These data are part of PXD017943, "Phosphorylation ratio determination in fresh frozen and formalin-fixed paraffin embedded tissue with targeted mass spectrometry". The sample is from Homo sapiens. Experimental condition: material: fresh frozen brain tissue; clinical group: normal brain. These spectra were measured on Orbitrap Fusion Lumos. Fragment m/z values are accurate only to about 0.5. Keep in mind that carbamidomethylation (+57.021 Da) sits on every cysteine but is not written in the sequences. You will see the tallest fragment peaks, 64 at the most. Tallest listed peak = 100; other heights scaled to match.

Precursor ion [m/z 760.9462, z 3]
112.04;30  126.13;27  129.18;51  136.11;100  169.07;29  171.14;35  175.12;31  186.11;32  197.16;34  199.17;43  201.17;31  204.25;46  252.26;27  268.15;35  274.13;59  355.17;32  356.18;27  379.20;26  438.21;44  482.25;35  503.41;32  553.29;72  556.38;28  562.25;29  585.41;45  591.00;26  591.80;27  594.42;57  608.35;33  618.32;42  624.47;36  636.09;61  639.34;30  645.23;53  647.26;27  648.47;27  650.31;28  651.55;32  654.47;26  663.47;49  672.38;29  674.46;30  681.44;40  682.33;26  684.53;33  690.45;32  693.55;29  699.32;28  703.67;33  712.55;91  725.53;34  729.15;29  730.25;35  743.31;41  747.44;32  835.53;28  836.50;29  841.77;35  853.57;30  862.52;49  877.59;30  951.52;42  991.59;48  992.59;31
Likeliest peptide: ES(+79.97)SES(+79.97)TNTT(+79.97)IEDEDTKVR, probability 0.15; alternatively ES(+79.97)SEST(+79.97)NTT(+79.97)IEDEDTKVR, probability 0.10; alternatively ESS(+79.97)ES(+79.97)TNTT(+79.97)IEDEDTKVR, probability 0.10; alternatively ESS(+79.97)EST(+79.97)NTT(+79.97)IEDEDTKVR, probability 0.10
Measured neutral mass: 2279.817 Da
Peak annotations, assuming the first: 175.12 -> y1, 199.17 -> b2-H3PO4, 252.26 -> y4^2, 274.13 -> y2, 503.41 -> y4, 618.32 -> y5, 747.44 -> y6, 862.52 -> y7, 991.59 -> y8, 992.59 -> y8+i